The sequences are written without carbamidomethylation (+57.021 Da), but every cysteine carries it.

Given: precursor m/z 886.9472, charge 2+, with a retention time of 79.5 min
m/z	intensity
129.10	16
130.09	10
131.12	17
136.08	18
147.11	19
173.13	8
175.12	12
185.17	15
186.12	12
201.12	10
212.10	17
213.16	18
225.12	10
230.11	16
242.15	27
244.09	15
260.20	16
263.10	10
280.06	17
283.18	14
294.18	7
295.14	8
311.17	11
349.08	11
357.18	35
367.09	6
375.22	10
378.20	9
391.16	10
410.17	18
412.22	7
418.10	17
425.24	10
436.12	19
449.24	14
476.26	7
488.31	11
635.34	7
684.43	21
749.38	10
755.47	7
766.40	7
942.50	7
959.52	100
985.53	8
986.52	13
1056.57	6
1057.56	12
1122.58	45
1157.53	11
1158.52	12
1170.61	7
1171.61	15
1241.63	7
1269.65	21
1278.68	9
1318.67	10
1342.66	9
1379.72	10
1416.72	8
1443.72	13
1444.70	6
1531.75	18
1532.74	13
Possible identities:
- LQDFFYPLNSVASSGK (99%)
Formula: C82H121N19O25
Calculated mass: 1771.8781 Da
Mass error: +1.0 ppm
Explained intensity: 46%
Protein match: Aminopeptidase (Esi_0366_0009, D7FZE5)
Protein positions: 780-795
Explained peaks:
129.10	16	y1-H2O
130.09	10	y1-NH3
131.12	17	?
136.08	18	imm Y
147.11	19	y1
173.13	8	?
175.12	12	?
185.17	15	?
186.12	12	y2-H2O
201.12	10	?
212.10	17	?
213.16	18	?
225.12	10	b2-NH3
230.11	16	?
242.15	27	b2
244.09	15	?
260.20	16	?
263.10	10	?
280.06	17	?
283.18	14	?
294.18	7	?
295.14	8	?
311.17	11	?
349.08	11	?
357.18	35	b3
367.09	6	?
375.22	10	?
378.20	9	y4
391.16	10	int QDF
410.17	18	int DFF
412.22	7	int PLNS
418.10	17	?
425.24	10	?
436.12	19	?
449.24	14	y5
476.26	7	?
488.31	11	?
635.34	7	y7
684.43	21	?
749.38	10	y8
755.47	7	?
766.40	7	?
942.50	7	y10-NH3
959.52	100	y10
985.53	8	?
986.52	13	?
1056.57	6	?
1057.56	12	?
1122.58	45	y11
1157.53	11	?
1158.52	12	?
1170.61	7	?
1171.61	15	?
1241.63	7	?
1269.65	21	y12
1278.68	9	?
1318.67	10	?
1342.66	9	?
1379.72	10	?
1416.72	8	y13
1443.72	13	?
1444.70	6	?
1531.75	18	y14
1532.74	13	?

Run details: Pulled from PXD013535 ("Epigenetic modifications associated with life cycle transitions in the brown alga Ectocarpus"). Taxon: Ectocarpus siliculosus. Proteins were cut into peptides with trypsin. The instrument was Q Exactive HF-X, and the fragmentation method was HCD.